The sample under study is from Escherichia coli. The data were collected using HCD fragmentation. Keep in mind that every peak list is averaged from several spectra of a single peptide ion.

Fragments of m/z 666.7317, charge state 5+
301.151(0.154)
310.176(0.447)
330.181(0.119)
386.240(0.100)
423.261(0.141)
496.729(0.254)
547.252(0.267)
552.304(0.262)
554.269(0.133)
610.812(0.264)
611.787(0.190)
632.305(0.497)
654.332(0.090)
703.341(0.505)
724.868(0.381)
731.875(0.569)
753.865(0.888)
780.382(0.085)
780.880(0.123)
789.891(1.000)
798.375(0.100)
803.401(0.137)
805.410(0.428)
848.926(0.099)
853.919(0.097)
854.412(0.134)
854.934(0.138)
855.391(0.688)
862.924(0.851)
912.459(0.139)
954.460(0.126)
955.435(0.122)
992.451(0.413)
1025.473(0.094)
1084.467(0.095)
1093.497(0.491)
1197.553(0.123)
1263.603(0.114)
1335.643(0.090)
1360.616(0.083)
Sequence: DPNEKRDHMVLLEFVTAAGITHGMDELYK [99%]
Modifications: none
Molecular formula: C146H229N39O46S2
Explained intensity: 68%
Backbone bonds with an ion: 14 of 28
Order taken from the database: D1-D7, M9-V10, E13-F14, G19-I20, T21-G23, M24-D25, Y28-K29
Marked peaks: 301.151 int. TAAG, 310.176 y2, 423.261 y3, 496.729 b8++, 547.252 y9++, 552.304 y4, 611.787 b10++, 632.305 y11++, 703.341 y13++, 724.868 b12++, 753.865 y14++, 780.880 b13-NH3++, 798.375 y6, 803.401 y15++, 853.919 b14-H2O++, 854.412 b14-NH3++, 855.391 b7, 862.924 b14++, 912.459 b15++, 954.460 b16-NH3++, 992.451 b8, 1093.497 y9, 1263.603 y11, 1335.643 b11